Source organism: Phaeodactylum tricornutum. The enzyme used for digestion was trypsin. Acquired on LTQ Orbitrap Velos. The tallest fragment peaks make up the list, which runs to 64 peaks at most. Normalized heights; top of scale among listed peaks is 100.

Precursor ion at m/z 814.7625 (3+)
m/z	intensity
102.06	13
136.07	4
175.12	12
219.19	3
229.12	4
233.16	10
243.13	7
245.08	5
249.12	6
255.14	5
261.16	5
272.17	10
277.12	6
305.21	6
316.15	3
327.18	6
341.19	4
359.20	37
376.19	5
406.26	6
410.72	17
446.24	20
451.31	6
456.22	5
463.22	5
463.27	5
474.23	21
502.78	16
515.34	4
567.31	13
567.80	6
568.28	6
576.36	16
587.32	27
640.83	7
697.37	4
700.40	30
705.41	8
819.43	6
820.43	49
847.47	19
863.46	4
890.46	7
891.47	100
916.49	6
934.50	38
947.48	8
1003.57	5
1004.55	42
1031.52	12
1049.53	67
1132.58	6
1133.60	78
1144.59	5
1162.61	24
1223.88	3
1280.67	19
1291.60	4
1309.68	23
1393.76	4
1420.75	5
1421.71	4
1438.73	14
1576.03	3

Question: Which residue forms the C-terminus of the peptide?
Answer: Arginine (R).

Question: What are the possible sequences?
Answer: [iTRAQ8plex]-TGLQ[Deamidated]DAIEFIDSFILDSPR (0.99)

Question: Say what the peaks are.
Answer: 102.06: imm E | 175.12: y1 | 229.12: internal ID | 233.16: internal FI-CO | 243.13: internal LQ[Deamidated] | 245.08: internal Q[Deamidated]D | 249.12: internal EF-CO | 255.14: y2-NH3 | 261.16: internal FI | 272.17: y2 | 277.12: internal EF | 305.21: whole tag | 316.15: internal IDS | 341.19: y3-H2O | 359.20: y3 | 376.19: internal FID | 406.26: b1 | 456.22: y4-H2O | 463.22: internal FIDS | 463.27: b2 | 474.23: y4 | 576.36: b3 | 587.32: y5 | 700.40: y6 | 705.41: b4 | 820.43: b5 | 847.47: y7 | 891.47: b6 | 916.49: y8-H2O | 934.50: y8 | 1004.55: b7 | 1031.52: y9-H2O | 1049.53: y9 | 1133.60: b8 | 1144.59: y10-H2O | 1162.61: y10 | 1280.67: b9 | 1309.68: y11 | 1393.76: b10 | 1421.71: y12-NH3 | 1438.73: y12

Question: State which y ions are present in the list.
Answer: y1, y2, y3, y4, y5, y6, y7, y8, y9, y10, y11 and y12.